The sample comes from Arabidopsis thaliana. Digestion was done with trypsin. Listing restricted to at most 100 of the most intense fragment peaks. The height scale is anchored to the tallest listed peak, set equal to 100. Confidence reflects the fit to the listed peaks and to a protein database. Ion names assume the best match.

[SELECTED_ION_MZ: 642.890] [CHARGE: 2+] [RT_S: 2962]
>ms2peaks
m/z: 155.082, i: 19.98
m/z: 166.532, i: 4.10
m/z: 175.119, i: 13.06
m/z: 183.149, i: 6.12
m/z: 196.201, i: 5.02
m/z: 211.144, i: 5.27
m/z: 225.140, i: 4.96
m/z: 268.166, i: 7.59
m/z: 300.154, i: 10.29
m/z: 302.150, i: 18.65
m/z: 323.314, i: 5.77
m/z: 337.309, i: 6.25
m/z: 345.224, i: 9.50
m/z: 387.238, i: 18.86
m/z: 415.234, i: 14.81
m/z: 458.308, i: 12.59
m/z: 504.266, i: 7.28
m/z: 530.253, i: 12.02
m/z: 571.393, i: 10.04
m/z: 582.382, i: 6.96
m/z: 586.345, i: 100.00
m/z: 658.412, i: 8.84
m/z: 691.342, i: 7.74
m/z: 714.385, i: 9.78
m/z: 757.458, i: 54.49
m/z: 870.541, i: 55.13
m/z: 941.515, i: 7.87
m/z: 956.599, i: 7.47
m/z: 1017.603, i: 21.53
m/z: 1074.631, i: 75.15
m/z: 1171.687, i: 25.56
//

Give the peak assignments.
175.12 [y1 +R] | 345.22 [y3 +GI] | 458.31 [y4 +I] | 571.39 [y5 +I] | 757.46 [y7 +DA] | 870.54 [y8 +L] | 1017.60 [y9 +F] | 1074.63 [y10 +G] | 1171.69 [y11 +P] | 586.35 [y11^2+] | 211.14 [b2 +LP] | 268.17 [b3 +G] | 415.23 [b4 +F] | 714.39 [b7 +LDA] | 183.15 [a2] | 387.24 [a4] | 155.08 [int(PG)] | 300.15 [int(LDA)] | 302.15 [int(PGF)]

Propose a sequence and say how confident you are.
  LPGFLDAIIGIR	0.99

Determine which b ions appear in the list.
b2, b3, b4 and b7.

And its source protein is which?
Trigger factor-like protein TIG, Chloroplastic (TIG, Q8S9L5), residues 312 to 323 (shared; other genes: 1).

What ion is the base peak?
m/z 586.345: y11^2+, the last 11 residues (PGFLDAIIGIR), charge 2+.

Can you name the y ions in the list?
y1, y3, y4, y5, y7, y8, y9, y10 and y11.